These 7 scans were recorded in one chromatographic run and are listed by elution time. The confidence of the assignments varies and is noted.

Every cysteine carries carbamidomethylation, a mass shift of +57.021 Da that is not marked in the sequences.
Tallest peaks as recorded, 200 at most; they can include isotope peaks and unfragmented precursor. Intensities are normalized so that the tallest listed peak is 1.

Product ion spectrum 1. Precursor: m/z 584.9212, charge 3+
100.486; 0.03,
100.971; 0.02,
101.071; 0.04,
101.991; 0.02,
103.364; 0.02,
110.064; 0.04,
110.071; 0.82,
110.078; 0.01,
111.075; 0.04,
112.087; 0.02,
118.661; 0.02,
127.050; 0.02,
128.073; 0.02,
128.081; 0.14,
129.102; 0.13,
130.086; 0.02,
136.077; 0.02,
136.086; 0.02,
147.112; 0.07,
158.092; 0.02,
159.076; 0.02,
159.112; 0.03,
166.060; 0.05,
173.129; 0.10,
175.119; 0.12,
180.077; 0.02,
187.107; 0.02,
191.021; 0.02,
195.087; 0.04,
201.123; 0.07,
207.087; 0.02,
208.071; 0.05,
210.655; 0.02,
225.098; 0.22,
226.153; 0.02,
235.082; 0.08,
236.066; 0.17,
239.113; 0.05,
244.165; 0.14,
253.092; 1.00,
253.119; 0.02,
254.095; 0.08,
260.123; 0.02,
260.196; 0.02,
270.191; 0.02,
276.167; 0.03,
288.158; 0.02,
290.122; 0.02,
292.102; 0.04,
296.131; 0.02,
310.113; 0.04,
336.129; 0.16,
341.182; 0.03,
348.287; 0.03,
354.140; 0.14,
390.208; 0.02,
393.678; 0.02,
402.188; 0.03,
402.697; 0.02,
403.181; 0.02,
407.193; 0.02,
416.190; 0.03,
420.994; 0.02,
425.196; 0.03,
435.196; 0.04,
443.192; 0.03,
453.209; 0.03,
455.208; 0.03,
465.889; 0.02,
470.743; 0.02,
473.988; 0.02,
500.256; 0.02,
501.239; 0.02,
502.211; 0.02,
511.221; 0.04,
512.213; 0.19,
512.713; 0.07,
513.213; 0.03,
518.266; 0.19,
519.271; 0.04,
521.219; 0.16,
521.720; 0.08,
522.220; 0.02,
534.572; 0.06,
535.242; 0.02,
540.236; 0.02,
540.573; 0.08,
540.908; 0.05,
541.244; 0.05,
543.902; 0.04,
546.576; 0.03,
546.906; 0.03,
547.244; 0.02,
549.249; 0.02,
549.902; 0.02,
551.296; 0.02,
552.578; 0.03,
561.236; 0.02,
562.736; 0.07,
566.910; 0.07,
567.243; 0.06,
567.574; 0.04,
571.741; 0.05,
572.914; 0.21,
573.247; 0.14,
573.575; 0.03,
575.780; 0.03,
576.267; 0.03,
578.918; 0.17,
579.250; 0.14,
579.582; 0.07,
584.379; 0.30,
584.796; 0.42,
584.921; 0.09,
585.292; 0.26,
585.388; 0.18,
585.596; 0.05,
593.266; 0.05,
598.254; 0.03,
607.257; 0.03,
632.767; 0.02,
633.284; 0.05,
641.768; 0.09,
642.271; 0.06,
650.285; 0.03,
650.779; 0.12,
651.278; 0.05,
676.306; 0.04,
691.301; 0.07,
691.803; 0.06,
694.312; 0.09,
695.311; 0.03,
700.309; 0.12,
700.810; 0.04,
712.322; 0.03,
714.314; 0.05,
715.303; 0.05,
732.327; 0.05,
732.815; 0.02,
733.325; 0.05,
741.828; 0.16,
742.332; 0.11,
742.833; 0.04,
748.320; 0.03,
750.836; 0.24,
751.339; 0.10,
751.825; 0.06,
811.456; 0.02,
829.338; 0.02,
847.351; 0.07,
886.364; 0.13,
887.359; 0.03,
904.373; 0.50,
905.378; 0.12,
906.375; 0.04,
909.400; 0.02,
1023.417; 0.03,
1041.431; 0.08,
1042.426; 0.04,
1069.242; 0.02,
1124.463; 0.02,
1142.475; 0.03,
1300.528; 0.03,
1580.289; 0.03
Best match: no reliable match

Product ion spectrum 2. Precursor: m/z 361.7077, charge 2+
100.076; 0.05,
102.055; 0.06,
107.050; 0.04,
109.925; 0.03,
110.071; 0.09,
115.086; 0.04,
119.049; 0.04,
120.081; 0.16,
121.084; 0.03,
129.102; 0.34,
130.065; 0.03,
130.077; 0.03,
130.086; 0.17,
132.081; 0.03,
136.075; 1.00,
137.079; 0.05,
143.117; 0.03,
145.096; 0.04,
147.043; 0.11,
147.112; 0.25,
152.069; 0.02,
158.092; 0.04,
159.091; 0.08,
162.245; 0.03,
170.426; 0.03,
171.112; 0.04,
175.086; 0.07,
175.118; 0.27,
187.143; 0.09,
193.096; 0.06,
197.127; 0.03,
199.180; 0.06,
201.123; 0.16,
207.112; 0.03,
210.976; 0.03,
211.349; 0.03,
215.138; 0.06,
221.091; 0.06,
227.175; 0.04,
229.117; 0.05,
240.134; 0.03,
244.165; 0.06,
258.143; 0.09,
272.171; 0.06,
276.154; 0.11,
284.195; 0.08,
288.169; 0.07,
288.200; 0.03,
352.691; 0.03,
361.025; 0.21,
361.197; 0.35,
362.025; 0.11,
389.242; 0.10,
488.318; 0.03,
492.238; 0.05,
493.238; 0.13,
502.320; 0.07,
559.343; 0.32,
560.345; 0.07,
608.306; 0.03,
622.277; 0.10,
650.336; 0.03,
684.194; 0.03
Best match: none found

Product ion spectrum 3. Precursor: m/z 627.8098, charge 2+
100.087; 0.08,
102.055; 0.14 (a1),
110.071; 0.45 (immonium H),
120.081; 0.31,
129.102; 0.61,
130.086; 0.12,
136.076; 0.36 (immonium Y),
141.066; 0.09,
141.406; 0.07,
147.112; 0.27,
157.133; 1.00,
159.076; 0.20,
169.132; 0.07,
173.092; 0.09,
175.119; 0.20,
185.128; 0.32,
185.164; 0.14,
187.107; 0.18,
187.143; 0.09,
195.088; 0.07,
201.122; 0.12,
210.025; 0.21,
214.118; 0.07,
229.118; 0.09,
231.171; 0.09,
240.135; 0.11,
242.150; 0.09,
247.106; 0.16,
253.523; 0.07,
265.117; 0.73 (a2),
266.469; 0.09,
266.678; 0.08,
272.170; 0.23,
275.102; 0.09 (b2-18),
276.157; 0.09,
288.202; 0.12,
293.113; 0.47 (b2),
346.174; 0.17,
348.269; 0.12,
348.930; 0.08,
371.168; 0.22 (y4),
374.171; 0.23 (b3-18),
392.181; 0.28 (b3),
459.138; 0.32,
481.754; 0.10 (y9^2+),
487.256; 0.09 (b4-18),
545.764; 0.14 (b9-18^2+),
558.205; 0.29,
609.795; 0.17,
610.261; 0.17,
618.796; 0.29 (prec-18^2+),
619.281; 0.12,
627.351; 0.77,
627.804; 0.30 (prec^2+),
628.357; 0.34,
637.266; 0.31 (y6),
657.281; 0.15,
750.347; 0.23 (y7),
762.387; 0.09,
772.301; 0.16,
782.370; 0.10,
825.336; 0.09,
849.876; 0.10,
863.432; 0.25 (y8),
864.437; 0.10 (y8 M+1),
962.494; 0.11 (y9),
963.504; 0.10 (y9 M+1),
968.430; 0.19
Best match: EYVLLHEHSAG
Chance of being right: 85%
Next best: none
Calculated mass: 1253.6041 Da
Order not shown by the fragments: E1-Y2, H6-E7, H8-G11

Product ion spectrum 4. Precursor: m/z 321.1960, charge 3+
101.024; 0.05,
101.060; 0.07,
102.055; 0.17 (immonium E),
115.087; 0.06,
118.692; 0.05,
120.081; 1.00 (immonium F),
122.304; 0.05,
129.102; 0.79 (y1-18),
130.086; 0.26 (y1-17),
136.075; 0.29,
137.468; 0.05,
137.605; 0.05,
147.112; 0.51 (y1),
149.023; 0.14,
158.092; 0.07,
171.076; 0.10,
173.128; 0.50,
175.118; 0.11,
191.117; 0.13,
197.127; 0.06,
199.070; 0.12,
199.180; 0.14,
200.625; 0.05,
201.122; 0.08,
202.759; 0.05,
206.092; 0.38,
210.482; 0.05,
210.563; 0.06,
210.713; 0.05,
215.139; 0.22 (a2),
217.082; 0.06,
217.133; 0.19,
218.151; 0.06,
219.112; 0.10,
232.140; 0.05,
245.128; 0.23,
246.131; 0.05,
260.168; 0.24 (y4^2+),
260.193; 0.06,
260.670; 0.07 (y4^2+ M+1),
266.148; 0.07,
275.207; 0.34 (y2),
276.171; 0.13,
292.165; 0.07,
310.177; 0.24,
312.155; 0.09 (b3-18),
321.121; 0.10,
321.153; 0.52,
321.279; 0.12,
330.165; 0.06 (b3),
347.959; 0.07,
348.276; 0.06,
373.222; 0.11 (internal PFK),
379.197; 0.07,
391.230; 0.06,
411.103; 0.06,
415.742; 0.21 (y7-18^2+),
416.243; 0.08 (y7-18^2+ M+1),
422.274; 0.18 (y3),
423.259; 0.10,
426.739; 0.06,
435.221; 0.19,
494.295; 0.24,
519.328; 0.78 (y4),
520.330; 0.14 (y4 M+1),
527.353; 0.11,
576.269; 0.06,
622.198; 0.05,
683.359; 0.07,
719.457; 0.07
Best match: LESLPFKK
Chance of being right: 95%
Next best: none
Calculated mass: 960.5644 Da
Species: Marchantia polymorpha
Order not shown by the fragments: L1-S3

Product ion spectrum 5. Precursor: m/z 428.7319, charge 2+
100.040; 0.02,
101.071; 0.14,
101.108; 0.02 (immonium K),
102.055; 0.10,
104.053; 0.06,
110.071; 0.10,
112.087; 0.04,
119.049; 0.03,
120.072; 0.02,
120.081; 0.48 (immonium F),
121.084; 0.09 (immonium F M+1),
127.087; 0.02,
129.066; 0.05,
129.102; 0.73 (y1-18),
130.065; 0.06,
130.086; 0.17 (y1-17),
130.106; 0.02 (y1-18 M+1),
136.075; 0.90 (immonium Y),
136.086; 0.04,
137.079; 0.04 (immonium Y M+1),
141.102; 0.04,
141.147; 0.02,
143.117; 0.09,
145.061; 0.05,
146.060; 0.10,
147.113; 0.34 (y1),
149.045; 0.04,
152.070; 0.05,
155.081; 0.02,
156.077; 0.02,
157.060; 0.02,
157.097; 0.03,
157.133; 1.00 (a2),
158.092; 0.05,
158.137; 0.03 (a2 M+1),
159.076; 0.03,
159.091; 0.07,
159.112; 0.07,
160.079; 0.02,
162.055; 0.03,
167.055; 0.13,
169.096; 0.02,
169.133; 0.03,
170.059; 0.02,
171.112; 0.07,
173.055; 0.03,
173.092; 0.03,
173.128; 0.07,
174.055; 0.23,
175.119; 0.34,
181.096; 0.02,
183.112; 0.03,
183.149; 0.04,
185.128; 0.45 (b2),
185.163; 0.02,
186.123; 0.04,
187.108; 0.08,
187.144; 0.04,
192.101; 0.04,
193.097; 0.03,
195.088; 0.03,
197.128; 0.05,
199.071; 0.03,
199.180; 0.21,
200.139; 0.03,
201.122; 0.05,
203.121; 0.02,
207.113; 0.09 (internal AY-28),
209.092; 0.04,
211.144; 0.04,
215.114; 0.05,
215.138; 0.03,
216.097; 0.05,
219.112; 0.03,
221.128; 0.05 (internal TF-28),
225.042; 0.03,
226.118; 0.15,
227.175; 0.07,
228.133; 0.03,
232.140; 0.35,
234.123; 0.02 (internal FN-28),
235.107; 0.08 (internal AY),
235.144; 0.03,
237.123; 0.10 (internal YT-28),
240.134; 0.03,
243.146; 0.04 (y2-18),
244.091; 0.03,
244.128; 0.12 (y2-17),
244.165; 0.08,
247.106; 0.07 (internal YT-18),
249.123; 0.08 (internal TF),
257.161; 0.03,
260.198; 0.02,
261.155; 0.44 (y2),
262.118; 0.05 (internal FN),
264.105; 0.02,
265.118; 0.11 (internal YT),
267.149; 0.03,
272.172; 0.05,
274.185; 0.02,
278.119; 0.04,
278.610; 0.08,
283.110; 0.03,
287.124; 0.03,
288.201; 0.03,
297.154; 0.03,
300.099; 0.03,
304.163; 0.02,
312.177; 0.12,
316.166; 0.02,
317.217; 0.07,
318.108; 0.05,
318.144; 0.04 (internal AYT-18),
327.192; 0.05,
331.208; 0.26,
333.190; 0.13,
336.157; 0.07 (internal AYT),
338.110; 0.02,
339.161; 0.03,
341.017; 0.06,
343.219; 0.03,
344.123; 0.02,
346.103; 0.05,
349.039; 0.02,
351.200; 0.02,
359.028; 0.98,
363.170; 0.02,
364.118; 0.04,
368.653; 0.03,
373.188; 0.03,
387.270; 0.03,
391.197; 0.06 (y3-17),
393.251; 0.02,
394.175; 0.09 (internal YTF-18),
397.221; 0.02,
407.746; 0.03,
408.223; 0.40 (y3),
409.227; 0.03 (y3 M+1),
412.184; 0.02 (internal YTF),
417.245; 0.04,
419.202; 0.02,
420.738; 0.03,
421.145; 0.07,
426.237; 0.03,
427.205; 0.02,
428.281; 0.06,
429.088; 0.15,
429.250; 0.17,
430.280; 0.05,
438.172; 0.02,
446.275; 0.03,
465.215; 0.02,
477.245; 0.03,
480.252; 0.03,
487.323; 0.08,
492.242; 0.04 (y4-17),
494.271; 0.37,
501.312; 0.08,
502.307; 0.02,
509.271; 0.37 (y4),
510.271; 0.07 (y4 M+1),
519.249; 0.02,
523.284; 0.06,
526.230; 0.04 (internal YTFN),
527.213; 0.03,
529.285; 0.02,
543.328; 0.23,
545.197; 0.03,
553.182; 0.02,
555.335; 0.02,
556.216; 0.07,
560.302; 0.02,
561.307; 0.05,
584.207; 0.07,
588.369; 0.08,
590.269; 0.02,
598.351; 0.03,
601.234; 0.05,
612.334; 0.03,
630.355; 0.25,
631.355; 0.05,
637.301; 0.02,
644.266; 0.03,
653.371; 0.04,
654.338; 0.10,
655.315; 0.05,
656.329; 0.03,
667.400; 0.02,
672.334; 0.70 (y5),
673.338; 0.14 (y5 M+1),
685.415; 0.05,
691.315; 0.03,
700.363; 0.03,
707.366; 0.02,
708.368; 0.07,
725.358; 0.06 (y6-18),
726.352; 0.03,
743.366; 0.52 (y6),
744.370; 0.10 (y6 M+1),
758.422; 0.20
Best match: LAYTFNK
Chance of being right: 98%
Next best: none
Calculated mass: 855.4491 Da
Order not shown by the fragments: none

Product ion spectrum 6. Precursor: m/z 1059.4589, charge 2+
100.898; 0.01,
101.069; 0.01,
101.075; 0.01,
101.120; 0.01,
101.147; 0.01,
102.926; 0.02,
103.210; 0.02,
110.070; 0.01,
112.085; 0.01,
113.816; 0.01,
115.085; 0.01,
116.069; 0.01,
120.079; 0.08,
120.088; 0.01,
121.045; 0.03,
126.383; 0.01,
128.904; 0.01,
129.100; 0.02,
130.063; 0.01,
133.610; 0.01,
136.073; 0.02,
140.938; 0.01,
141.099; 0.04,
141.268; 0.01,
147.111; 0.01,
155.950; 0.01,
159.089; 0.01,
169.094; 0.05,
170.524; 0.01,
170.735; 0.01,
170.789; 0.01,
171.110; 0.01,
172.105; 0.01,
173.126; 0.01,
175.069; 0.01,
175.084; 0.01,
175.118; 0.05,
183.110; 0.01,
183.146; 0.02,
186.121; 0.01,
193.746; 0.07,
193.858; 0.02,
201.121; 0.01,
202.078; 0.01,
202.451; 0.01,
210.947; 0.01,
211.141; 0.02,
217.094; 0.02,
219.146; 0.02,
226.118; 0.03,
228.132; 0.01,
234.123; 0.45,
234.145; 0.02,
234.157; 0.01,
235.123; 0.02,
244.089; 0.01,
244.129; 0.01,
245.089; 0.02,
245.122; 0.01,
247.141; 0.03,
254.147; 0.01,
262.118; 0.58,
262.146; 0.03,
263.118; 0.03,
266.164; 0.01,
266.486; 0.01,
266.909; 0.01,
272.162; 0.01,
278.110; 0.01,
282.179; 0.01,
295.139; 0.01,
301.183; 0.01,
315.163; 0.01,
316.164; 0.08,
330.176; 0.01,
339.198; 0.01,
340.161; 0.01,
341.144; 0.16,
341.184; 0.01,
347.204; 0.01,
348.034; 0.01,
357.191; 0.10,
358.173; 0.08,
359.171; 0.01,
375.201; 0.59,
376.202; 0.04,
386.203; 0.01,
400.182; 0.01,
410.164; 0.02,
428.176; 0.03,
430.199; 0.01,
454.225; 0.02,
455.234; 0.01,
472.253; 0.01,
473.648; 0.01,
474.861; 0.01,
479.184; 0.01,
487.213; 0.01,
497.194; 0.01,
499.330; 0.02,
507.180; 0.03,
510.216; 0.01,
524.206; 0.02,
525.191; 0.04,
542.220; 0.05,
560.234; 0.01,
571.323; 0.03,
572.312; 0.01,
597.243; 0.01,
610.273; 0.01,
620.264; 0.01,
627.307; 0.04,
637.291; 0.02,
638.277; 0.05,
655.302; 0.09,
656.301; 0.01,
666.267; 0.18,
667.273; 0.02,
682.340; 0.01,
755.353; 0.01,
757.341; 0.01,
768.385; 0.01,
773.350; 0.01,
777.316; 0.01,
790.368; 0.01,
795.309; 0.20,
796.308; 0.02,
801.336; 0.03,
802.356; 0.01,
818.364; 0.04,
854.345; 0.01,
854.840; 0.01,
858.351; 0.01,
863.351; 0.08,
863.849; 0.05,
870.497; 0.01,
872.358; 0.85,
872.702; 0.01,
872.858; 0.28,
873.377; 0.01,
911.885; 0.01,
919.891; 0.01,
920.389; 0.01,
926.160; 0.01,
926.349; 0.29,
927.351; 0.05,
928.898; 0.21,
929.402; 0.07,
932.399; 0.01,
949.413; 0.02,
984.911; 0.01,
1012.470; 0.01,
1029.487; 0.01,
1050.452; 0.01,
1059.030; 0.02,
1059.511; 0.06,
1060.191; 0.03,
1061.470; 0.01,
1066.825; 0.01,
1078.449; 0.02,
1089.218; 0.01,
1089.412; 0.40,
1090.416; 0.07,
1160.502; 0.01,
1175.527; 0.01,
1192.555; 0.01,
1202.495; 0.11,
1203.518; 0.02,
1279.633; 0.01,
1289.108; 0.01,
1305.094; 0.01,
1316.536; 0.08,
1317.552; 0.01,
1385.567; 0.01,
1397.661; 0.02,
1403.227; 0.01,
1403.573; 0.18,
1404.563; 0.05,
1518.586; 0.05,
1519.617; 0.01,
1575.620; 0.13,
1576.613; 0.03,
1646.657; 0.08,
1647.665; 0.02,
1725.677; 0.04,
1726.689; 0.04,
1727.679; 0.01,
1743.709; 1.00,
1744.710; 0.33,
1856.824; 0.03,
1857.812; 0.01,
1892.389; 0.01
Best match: none found

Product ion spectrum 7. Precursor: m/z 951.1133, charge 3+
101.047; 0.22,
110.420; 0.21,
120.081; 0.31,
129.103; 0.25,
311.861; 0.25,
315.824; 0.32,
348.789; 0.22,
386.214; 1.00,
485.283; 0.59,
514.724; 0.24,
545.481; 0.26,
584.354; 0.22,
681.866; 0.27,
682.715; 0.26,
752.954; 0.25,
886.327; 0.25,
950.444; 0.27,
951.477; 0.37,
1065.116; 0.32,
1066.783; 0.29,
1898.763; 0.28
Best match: no reliable match

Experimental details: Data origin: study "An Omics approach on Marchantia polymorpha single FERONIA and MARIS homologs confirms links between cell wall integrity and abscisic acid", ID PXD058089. The sample material stems from Marchantia polymorpha. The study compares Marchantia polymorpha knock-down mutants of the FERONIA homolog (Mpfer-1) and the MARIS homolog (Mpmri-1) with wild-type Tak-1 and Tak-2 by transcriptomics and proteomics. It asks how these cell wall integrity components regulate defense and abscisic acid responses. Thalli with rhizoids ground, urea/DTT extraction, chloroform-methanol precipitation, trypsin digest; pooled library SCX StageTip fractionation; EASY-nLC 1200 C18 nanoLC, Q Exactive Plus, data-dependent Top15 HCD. Recorded for this sample: run type: fraction series; material: thallus with rhizoids; pooled conditions: Tak-1, Tak-2, Mpfer-1, Mpmri-1; extract: strong cation exchange fractionation; fraction: SCX fraction 8. Cleavage enzyme: trypsin. MS2 spectra: HCD, acquired on Q Exactive Plus.